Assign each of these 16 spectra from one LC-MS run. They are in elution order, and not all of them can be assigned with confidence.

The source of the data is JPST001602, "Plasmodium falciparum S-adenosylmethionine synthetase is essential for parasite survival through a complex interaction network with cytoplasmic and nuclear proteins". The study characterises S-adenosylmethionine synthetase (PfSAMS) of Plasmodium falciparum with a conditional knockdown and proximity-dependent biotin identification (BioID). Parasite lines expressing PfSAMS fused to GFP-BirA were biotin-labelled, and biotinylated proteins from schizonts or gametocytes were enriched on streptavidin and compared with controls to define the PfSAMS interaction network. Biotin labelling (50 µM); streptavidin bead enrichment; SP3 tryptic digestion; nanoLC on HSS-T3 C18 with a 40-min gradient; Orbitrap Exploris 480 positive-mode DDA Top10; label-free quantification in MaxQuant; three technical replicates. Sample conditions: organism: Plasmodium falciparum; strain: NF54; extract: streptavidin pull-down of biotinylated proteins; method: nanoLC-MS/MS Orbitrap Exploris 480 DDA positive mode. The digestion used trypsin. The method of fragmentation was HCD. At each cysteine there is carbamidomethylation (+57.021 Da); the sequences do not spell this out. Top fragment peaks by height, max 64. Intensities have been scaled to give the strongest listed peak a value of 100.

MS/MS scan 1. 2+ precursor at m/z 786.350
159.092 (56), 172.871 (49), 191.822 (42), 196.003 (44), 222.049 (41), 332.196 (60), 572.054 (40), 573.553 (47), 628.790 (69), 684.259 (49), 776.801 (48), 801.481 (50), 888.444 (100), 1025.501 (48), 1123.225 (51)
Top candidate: WECAHADIEQGQK
ID confidence: 90%
Other possibilities: none
Theoretical neutral mass: 1570.6834 Da; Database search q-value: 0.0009
What each peak is: 159.092 (imm(W)); 332.196 (y3); 628.790 (y11²⁺); 684.259 (b5); 888.444 (y8); 1025.501 (y9)

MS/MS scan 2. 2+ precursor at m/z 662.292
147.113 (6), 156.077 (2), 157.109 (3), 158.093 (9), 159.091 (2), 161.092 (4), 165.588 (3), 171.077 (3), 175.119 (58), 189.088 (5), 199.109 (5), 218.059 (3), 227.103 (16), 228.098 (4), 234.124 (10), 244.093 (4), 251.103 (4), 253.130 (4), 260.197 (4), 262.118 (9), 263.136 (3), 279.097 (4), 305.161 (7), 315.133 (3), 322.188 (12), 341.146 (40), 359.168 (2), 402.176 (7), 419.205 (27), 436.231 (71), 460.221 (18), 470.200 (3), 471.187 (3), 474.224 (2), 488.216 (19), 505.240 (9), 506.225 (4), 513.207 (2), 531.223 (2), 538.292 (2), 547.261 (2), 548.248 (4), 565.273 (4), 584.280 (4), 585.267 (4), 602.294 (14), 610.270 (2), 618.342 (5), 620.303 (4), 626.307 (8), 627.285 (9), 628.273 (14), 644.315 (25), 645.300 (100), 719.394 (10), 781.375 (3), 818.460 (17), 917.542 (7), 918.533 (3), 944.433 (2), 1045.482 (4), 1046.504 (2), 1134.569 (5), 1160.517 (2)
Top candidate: YDTYNEYDLK
ID confidence: 90%
Other possibilities: none
Theoretical neutral mass: 1322.5667 Da; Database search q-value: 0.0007
What each peak is: 147.113 (y1); 251.103 (a2); 260.197 (y2); 279.097 (b2); 538.292 (y4); 781.375 (y6); 944.433 (y7); 1045.482 (y8); 1160.517 (y9)

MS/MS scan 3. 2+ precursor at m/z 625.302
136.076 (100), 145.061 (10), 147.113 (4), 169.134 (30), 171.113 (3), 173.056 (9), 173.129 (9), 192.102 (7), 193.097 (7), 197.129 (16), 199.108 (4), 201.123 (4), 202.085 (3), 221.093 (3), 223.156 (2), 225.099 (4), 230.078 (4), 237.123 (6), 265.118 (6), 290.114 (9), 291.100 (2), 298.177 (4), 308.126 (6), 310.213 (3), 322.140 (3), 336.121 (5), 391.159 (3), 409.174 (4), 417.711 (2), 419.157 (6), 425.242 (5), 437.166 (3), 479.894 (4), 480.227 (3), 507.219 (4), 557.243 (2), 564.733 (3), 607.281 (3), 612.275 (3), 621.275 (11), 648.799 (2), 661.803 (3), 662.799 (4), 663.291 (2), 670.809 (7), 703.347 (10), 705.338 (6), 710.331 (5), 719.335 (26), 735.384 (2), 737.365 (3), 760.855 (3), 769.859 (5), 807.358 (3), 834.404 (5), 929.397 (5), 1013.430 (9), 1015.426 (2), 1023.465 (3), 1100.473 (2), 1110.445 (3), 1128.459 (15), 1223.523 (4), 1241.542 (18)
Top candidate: SINTMPMDNVK
ID confidence: 90%
Other possibilities: none
Theoretical neutral mass: 1248.5842 Da; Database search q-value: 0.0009
What each peak is: 147.113 (y1); 173.129 (a2); 201.123 (b2); 703.347 (y6)

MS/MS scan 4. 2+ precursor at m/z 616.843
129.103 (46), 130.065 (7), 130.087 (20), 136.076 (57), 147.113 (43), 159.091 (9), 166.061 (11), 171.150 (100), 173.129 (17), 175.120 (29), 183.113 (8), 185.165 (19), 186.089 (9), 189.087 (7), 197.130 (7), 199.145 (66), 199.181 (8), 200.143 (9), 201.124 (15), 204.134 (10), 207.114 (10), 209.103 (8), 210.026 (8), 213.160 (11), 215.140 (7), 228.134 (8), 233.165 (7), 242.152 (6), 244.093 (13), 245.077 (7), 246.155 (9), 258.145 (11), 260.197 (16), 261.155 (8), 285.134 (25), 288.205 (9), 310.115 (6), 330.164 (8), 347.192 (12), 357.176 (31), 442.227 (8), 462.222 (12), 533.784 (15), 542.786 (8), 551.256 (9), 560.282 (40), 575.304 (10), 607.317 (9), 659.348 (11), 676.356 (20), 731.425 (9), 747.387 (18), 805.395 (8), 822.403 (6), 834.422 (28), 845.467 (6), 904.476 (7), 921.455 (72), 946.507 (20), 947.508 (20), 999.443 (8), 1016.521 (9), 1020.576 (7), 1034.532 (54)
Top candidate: VVISSATLDAEK
ID confidence: 99%
Other possibilities: none
Theoretical neutral mass: 1231.6660 Da; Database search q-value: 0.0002
What each peak is: 129.103 (y1-H2O); 130.087 (y1-NH3); 147.113 (y1); 171.150 (a2); 173.129 (int(IS-CO)); 183.113 (int(IS-H2O)); 185.165 (int(VI-CO)); 197.130 (int(TL-H2O)); 199.145 (b2); 201.124 (int(IS)); 213.160 (int(VI)); 215.140 (int(TL)); 258.145 (y2-H2O); 330.164 (y3-NH3); 347.192 (y3); 462.222 (y4); 575.304 (y5); 676.356 (y6); 747.387 (y7); 834.422 (y8); 921.455 (y9); 1016.521 (y10-H2O); 1034.532 (y10)

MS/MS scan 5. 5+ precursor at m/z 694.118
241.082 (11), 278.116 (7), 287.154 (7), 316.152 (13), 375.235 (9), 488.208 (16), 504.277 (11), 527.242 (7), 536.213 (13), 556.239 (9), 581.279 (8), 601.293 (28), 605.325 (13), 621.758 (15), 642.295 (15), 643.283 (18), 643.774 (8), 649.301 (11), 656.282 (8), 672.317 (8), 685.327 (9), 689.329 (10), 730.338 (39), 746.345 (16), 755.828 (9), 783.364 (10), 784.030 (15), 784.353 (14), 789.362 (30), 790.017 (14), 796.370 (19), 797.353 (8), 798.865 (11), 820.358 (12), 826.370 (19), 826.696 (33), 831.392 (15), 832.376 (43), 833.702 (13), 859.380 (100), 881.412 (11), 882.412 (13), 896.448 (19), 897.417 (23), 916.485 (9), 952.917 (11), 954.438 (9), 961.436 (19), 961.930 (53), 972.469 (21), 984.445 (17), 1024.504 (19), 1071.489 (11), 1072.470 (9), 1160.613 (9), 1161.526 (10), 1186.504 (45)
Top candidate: DRDTLEEIEEGEKPTESMESHQYQTEVTR
ID confidence: 99%
Other possibilities: none
Theoretical neutral mass: 3465.5478 Da; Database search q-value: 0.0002
What each peak is: 375.235 (y3); 488.208 (b4); 504.277 (y4); 581.279 (y9²⁺); 601.293 (b5); 605.325 (y5); 689.329 (y11²⁺); 730.338 (b6); 746.345 (y19³⁺); 789.362 (y20³⁺); 832.376 (y21³⁺); 859.380 (b7); 896.448 (y7); 952.917 (y16-H2O²⁺); 961.930 (y16²⁺); 972.469 (b8); 1024.504 (y8)

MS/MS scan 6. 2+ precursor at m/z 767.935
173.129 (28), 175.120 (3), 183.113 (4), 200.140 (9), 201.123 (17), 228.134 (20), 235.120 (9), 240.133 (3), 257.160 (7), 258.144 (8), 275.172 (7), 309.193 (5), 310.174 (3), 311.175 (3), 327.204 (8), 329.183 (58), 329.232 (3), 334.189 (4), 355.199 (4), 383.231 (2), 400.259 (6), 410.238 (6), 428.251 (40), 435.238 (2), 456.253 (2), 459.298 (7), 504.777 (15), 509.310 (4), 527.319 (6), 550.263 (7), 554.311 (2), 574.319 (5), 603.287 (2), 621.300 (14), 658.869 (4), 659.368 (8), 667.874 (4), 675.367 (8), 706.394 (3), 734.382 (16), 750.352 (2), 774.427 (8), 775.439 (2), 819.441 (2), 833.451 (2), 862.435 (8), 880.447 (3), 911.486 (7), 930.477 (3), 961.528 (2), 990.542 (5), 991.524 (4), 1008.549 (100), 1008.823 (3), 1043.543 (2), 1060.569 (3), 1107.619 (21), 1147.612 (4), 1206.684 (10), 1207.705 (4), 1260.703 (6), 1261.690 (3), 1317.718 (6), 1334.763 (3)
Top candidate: TVQVVPHVTDAIQK
ID confidence: 99%
Other possibilities: none
Theoretical neutral mass: 1533.8515 Da; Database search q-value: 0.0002
What each peak is: 173.129 (a2); 183.113 (b2-H2O); 200.140 (int(VQ-CO)); 201.123 (b2); 228.134 (int(VQ)); 235.120 (int(PH)); 257.160 (y2-H2O); 258.144 (y2-NH3); 275.172 (y2); 311.175 (b3-H2O); 327.204 (int(VQV)); 329.183 (b3); 334.189 (int(VPH)); 400.259 (a4); 410.238 (b4-H2O); 428.251 (b4); 435.238 (int(PHVT)); 456.253 (y8²⁺); 459.298 (y4); 504.777 (y9²⁺); 509.310 (b5-H2O); 527.319 (b5); 550.263 (int(PHVTD)); 554.311 (y10²⁺); 574.319 (y5); 621.300 (int(PHVTDA)); 658.869 (y12-H2O²⁺); 659.368 (y12-NH3²⁺); 667.874 (y12²⁺); 675.367 (y6); 774.427 (y7); 911.486 (y8); 990.542 (y9-H2O); 991.524 (y9-NH3); 1008.549 (y9); 1107.619 (y10); 1147.612 (b11); 1206.684 (y11); 1260.703 (b12); 1317.718 (y12-NH3)

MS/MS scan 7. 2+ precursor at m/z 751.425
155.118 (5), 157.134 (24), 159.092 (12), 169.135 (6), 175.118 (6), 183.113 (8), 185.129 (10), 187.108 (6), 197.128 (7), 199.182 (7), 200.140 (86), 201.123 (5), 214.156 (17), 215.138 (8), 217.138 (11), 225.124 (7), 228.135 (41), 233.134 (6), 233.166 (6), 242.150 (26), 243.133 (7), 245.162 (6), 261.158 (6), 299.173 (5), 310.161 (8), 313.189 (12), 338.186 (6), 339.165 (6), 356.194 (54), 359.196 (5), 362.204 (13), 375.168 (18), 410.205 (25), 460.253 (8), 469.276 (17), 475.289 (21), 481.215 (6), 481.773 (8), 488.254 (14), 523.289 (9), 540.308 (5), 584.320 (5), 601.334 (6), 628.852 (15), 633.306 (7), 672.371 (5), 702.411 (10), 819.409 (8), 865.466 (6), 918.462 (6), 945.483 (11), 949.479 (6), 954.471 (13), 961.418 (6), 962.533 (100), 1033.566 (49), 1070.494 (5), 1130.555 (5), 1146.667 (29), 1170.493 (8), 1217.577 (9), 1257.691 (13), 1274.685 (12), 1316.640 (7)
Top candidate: NIQLAPYNILNTK
ID confidence: 99%
Other possibilities: none
Theoretical neutral mass: 1500.8300 Da; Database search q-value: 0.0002
What each peak is: 157.134 (int(LA-CO)); 185.129 (int(LA)); 200.140 (a2); 214.156 (int(IQ-CO)); 228.135 (b2); 242.150 (int(IQ)); 313.189 (int(QLA)); 338.186 (b3-H2O); 339.165 (b3-NH3); 356.194 (b3); 362.204 (y3); 375.168 (int(PYN)); 469.276 (b4); 475.289 (y4); 481.773 (y8²⁺); 488.254 (int(PYNI)); 523.289 (b5-NH3); 540.308 (b5); 601.334 (int(PYNIL)); 628.852 (y11-H2O²⁺); 702.411 (y6); 865.466 (y7); 962.533 (y8); 1033.566 (y9); 1146.667 (y10); 1257.691 (y11-NH3)

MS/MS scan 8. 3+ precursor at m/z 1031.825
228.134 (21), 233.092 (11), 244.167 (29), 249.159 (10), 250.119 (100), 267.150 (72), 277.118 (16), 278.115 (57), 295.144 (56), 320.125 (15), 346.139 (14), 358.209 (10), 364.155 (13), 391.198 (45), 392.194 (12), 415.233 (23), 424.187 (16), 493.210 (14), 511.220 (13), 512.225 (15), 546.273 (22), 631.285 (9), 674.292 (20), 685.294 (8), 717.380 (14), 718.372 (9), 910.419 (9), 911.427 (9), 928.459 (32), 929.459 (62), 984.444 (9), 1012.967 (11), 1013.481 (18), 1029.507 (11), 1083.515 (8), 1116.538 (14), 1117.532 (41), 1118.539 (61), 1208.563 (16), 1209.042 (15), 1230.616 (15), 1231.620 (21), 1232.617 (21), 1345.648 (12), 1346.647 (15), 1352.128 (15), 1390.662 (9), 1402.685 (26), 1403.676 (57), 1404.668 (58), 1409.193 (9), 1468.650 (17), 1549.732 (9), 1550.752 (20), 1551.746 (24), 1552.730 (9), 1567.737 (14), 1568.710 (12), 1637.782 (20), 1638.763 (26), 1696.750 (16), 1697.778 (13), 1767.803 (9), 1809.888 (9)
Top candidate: NYISSLDYLNTLEVDSLENHVHETCK
ID confidence: 90%
Other possibilities: none
Theoretical neutral mass: 3092.4397 Da; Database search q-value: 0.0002
What each peak is: 250.119 (a2); 278.115 (b2); 391.198 (b3); 674.292 (y5); 910.419 (y7); 911.427 (y7 M+1); 1012.967 (y17²⁺); 1208.563 (y20²⁺); 1352.128 (y23²⁺); 1468.650 (y12); 1549.732 (y13-H2O); 1567.737 (y13); 1696.750 (y14); 1809.888 (b16-H2O)

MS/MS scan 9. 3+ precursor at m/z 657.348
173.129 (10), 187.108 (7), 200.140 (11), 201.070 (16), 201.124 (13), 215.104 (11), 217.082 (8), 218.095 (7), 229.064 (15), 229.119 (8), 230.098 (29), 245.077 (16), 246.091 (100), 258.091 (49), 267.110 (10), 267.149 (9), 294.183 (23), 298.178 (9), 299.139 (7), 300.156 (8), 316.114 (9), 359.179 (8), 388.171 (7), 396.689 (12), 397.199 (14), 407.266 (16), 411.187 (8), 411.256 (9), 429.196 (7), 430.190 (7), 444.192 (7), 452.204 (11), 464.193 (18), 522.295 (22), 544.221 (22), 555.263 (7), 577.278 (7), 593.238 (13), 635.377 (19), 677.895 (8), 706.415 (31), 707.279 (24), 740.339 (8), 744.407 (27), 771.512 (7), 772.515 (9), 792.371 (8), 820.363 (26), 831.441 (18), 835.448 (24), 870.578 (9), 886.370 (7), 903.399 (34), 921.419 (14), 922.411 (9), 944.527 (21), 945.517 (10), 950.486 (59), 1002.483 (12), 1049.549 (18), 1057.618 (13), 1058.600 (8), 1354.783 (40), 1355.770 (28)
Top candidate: MNIPCPSLILSPHLYSK
ID confidence: 90%
Other possibilities: none
Theoretical neutral mass: 1969.0165 Da; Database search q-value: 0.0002
What each peak is: 218.095 (a2); 229.064 (b2-NH3); 246.091 (b2); 298.178 (int(PSL)); 359.179 (b3); 555.263 (int(PCPSL)); 677.895 (y12²⁺); 744.407 (y6); 831.441 (y7); 944.527 (y8); 1057.618 (y9); 1354.783 (y12)
Another precursor seems to contribute: YYHENLTVDEALDIFK [z=3] - 294.183 (y2); 407.266 (y3); 464.193 (b3); 522.295 (y4); 593.238 (b4); 635.377 (y5); 706.415 (y6); 707.279 (b5); 820.363 (b6); 921.419 (b7); 950.486 (y8)

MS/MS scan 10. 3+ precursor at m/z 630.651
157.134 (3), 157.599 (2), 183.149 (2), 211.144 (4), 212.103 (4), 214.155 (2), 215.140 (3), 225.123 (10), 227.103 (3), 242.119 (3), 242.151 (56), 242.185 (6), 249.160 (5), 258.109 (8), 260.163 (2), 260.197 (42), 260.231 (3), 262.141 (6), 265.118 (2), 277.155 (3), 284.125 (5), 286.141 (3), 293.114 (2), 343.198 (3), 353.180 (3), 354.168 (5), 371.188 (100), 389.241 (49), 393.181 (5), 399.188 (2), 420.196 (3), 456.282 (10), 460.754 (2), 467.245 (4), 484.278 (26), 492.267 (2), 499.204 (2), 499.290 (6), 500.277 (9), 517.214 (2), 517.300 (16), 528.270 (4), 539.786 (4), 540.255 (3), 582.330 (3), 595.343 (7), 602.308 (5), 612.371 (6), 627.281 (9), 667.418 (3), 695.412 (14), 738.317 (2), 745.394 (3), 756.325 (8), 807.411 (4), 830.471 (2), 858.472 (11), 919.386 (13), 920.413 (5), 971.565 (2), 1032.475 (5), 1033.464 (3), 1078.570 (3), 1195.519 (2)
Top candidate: KENIPLYLYESFMDK
ID confidence: 99%
Other possibilities: none
Theoretical neutral mass: 1888.9281 Da; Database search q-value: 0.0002
What each peak is: 262.141 (y2); 393.181 (y3); 540.255 (y4); 582.330 (b5); 627.281 (y5); 667.418 (a6); 695.412 (b6); 738.317 (y6-H2O); 756.325 (y6); 858.472 (b7); 919.386 (y7); 971.565 (b8); 1032.475 (y8); 1195.519 (y9)

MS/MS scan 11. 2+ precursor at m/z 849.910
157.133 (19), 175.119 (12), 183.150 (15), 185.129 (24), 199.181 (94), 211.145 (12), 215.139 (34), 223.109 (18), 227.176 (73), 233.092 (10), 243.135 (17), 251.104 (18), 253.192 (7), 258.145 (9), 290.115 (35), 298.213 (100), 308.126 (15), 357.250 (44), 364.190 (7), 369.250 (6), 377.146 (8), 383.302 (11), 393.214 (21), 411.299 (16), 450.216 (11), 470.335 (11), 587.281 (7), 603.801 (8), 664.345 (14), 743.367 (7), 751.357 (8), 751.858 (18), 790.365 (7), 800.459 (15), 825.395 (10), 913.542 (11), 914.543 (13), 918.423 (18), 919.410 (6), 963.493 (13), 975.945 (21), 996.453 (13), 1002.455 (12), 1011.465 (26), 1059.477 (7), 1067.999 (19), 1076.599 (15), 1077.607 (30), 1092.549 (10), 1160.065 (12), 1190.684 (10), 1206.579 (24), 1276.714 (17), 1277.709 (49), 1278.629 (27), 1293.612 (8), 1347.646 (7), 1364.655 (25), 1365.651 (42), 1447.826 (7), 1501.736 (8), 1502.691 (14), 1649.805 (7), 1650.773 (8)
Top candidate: EIYSPLFNDFYYK
ID confidence: 90%
Other possibilities: none
Theoretical neutral mass: 1697.7977 Da; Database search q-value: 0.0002
What each peak is: 215.139 (a2); 243.135 (b2); 603.801 (y9²⁺); 996.453 (y7); 1206.579 (y9); 1293.612 (y10)
Another precursor seems to contribute: LIALLANGEFHSGEQLGETLGMSR [z=3] - 175.119 (y1); 227.176 (b2); 298.213 (b3); 411.299 (b4); 450.216 (y4); 664.345 (y6); 963.493 (y9); 1364.655 (y13)

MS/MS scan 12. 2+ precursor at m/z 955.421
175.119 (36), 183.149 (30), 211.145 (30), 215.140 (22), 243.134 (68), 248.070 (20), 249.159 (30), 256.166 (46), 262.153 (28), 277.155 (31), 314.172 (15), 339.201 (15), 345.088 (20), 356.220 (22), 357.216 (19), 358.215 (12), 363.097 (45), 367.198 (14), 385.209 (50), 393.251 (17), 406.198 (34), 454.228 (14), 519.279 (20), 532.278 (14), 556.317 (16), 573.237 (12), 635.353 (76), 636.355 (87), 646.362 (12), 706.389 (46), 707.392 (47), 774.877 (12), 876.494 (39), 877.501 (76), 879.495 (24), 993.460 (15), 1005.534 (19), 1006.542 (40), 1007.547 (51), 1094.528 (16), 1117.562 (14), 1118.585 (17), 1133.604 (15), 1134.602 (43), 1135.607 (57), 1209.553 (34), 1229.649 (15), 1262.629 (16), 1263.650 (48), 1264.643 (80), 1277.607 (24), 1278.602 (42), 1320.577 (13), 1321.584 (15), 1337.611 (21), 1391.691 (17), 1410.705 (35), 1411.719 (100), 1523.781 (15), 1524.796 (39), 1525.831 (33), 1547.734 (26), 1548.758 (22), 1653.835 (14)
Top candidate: CSDPLQDEDFFYFVK
ID confidence: 90%
Other possibilities: none
Theoretical neutral mass: 1908.8240 Da; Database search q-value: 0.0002
What each peak is: 248.070 (b2); 345.088 (b3-H2O); 363.097 (b3); 393.251 (y3); 556.317 (y4); 573.237 (b5); 1094.528 (y8); 1209.553 (y9); 1320.577 (y10-NH3); 1321.584 (y10-NH3 M+1); 1337.611 (y10); 1547.734 (y12)
Another precursor seems to contribute: AALELFEQEGLAPYLSR [z=2] - 175.119 (y1); 256.166 (b3); 262.153 (y2); 385.209 (b4); 635.353 (y5); 706.389 (y6); 876.494 (y8); 1133.604 (y10)

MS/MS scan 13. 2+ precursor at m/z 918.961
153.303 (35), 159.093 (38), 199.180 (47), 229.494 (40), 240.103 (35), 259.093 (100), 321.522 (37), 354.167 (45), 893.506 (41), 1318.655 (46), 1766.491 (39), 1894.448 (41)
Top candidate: EELFDFYTILQQYK
ID confidence: 60%
Other possibilities: something else, 40%
What each peak is: 259.093 (b2); 354.167 (b3-H2O); 893.506 (y7); 1318.655 (y10)

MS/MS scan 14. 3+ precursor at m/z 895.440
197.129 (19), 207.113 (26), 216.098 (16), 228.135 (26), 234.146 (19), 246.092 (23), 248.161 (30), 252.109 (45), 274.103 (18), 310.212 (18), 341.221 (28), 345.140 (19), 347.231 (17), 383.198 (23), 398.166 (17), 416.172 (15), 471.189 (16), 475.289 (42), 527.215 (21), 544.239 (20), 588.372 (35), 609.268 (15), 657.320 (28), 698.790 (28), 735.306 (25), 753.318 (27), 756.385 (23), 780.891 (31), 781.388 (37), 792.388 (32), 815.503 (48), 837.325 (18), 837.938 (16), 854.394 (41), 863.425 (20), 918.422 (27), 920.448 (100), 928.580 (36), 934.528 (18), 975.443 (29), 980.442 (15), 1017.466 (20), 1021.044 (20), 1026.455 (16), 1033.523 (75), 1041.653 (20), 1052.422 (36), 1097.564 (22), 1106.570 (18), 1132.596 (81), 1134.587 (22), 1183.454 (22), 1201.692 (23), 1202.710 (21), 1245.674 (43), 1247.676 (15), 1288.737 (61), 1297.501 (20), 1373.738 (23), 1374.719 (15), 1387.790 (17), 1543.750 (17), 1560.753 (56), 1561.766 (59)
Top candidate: SFDKDDESQMNVSCLLNILNITK
ID confidence: 99%
Other possibilities: none
Theoretical neutral mass: 2683.2833 Da; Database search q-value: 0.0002
What each peak is: 207.113 (a2); 248.161 (y2); 341.221 (int(LLN)); 475.289 (y4); 588.372 (y5); 698.790 (b12²⁺); 815.503 (y7); 837.325 (b7); 928.580 (y8); 1041.653 (y9); 1052.422 (b9); 1183.454 (b10); 1201.692 (y10); 1288.737 (y11); 1297.501 (b11); 1387.790 (y12)
Another precursor seems to contribute: TGDAAQIVIGAGINMAMR [z=2] - 274.103 (b3); 345.140 (b4); 544.239 (b6); 657.320 (b7); 756.385 (b8); 792.388 (y7); 863.425 (y8); 920.448 (y9); 1033.523 (y10); 1132.596 (y11); 1245.674 (y12); 1373.738 (y13)

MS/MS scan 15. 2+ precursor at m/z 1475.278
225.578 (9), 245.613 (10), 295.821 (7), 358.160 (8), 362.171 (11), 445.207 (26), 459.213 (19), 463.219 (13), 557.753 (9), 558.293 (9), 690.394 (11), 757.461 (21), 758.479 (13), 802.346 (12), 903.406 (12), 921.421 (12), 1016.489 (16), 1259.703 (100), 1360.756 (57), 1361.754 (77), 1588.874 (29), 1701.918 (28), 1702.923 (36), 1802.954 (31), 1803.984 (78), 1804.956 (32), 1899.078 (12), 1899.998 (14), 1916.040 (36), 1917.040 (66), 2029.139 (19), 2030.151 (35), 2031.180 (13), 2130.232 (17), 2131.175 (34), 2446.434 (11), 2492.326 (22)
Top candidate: DIETPTYTILTNNITPEYINLELLR
ID confidence: 90%
Other possibilities: none
Theoretical neutral mass: 2948.5383 Da; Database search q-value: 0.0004
What each peak is: 358.160 (b3); 362.171 (int(PTY)); 459.213 (b4); 463.219 (int(TPTY)); 757.461 (y6); 802.346 (b7-H2O); 903.406 (b8-H2O); 921.421 (b8); 1016.489 (b9-H2O); 1259.703 (y10); 1360.756 (y11); 1361.754 (y11 M+1); 1701.918 (y14); 1702.923 (y14 M+1); 1802.954 (y15); 1916.040 (y16); 1917.040 (y16 M+1); 2029.139 (y17); 2030.151 (y17 M+1)

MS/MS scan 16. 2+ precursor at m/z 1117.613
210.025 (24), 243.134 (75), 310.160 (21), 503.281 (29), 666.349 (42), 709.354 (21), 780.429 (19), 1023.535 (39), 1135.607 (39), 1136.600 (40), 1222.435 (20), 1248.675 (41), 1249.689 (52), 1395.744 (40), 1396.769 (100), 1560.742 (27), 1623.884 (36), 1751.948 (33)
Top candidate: IELQQNIFLLNEIYNELK
ID confidence: 90%
Other possibilities: none
Theoretical neutral mass: 2233.1994 Da; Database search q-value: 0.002
What each peak is: 243.134 (b2); 503.281 (y4); 666.349 (y5); 709.354 (b6-NH3); 1135.607 (y9); 1248.675 (y10); 1395.744 (y11)